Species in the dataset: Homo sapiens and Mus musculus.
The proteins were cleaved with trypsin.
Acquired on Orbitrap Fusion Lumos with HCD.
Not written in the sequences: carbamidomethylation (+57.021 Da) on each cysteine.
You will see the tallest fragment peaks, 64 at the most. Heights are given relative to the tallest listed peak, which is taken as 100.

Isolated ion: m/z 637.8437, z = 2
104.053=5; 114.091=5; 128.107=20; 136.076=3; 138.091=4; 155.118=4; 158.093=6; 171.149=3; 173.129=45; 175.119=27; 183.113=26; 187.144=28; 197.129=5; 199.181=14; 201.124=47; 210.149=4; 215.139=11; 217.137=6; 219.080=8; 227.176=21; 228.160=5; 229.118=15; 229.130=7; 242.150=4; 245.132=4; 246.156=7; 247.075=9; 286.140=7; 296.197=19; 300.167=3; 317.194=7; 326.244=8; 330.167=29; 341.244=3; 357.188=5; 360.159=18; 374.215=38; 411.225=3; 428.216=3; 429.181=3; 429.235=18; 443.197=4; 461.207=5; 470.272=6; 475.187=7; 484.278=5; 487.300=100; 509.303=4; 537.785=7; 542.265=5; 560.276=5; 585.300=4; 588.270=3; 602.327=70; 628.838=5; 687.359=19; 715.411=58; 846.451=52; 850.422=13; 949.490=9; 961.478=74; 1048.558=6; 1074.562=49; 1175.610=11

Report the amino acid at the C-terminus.
R, arginine.

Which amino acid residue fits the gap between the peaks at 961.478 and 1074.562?
Measured gap 113.084 versus residue mass 113.084: a match to leucine or isoleucine (L/I).

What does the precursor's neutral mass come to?
1273.673 Da; that is (m/z − 1.00728) times 2.

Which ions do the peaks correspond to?
m/z 104.05: imm(M)
m/z 158.09: y1-NH3+
m/z 173.13: a2+
m/z 175.12: y1+
m/z 183.11: b2-H2O+
m/z 187.14: TL-CO internal
m/z 197.13: TL-H2O internal
m/z 201.12: b2+
m/z 215.14: TL internal
m/z 217.14: ML-CO internal
m/z 219.08: DM-CO internal
m/z 229.12: LD internal
m/z 229.13: y2-NH3+
m/z 242.15: LGA internal
m/z 245.13: ML internal
m/z 246.16: y2+
m/z 247.08: DM internal
m/z 286.14: DLG internal
m/z 296.20: b3-H2O+
m/z 300.17: y3-NH3+
m/z 317.19: y3+
m/z 330.17: TLD internal
m/z 357.19: y4-NH3+
m/z 360.16: LDM internal
m/z 374.22: y4+
m/z 411.23: b4-H2O+
m/z 429.24: b4+
m/z 461.21: TLDM internal
m/z 470.27: y5-NH3+
m/z 475.19: DMLD internal
m/z 487.30: y5+
m/z 537.79: y10++
m/z 542.27: b5-H2O+
m/z 560.28: b5+
m/z 585.30: y6-NH3+
m/z 602.33: y6+
m/z 628.84: prec-H2O++
m/z 715.41: y7+
m/z 846.45: y8+
m/z 961.48: y9+
m/z 1074.56: y10+
m/z 1175.61: y11+

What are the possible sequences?
VTLDMLDLGAAR
Chance of being right: 99%

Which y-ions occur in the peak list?
y1, y2, y3, y4, y5, y6, y7, y8, y9, y10 and y11.

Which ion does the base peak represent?
It is y5+ at m/z 487.300: the last 5 residues (LGAAR), charge 1+.